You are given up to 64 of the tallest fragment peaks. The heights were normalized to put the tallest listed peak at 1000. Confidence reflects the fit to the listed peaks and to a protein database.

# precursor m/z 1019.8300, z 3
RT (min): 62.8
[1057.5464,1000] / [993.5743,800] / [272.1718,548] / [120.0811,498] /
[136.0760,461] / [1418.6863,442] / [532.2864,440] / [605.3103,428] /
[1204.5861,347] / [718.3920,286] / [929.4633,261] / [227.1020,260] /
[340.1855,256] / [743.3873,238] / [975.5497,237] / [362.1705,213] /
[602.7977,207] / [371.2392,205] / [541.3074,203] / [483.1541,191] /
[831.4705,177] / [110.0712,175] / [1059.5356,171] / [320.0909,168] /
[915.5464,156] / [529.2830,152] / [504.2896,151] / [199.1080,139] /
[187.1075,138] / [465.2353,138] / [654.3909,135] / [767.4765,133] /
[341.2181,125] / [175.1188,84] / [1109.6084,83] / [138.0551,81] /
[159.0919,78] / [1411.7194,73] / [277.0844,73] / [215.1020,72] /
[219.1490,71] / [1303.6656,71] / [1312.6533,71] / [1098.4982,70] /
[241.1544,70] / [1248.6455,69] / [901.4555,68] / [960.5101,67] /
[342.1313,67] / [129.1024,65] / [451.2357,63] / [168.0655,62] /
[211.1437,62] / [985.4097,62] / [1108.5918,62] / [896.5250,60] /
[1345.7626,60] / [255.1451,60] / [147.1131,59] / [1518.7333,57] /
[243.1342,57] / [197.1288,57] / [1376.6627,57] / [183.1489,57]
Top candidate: QLGLHPNWQFVDVYGMDPELLSM[Oxidation]VPR (probable)
PTMs: oxidation on M23
Chemical formula: C139H209N35O39S2
Error: -6.8 ppm
Matched intensity: 69%
Bond coverage: 8 of 25
Protein: Ubiquitin carboxyl-terminal hydrolase isozyme L3 (UCHL3, P15374)
Organism: Homo sapiens
Neutral mass: 3056.468 Da
Order not fixed by the main ion series: Q1-D17, S22-M23
Assigned peaks:
- y9-CH4SO+, 993.5743
- y2+, 272.1718
- immonium F, 120.0811
- immonium Y, 136.0760
- b12-NH3+, 1418.6863
- b5-NH3+, 532.2864
- y5+, 605.3103
- b10-NH3+, 1204.5861
- y6+, 718.3920
- b8-NH3+, 929.4633
- int. PE, 227.1020
- int. PEL, 340.1855
- b7-NH3+, 743.3873
- int. FVD, 362.1705
- b10-NH3++, 602.7977
- y3+, 371.2392
- y5-CH4SO+, 541.3074
- y7+, 831.4705
- immonium H, 110.0712
- y9++, 529.2830
- int. PE-CO, 199.1080
- int. VD-CO, 187.1075
- b8-NH3++, 465.2353
- y6-CH4SO+, 654.3909
- y7-CH4SO+, 767.4765
- y1+, 175.1188
- immonium W, 159.0919
- int. VD, 215.1020
- b11-NH3+, 1303.6656
- y8+, 960.5101
- int. DPE, 342.1313
- y10-CH4SO+, 1108.5918
- y8-CH4SO+, 896.5250
- y2-NH3+, 255.1451
- int. EL, 243.1342
- int. VP, 197.1288

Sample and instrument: The sample under study is from Homo sapiens. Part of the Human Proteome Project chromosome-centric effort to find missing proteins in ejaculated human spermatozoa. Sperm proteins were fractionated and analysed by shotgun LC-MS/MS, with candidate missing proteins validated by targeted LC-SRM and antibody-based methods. The sample: material: ejaculated spermatozoa. enzyme=trypsin. Fragmentation | HCD.